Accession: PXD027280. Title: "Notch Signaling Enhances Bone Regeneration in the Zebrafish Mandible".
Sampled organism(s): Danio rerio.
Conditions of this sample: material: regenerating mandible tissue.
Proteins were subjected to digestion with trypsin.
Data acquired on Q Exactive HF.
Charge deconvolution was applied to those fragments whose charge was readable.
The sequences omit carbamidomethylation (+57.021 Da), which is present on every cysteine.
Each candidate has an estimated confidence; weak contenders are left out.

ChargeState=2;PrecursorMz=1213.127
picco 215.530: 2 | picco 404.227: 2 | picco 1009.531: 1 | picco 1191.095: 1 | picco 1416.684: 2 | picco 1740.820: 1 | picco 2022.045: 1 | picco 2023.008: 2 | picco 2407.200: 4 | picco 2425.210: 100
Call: GRNPLQTLEGIQQTIQEDTQR
Probability: 60%
Observed mass: 2424.239 Da
Assigned peaks: 404.227 y(3)+; 1009.531 b(9)+; 1416.684 y(12)+; 2022.045 b(18)+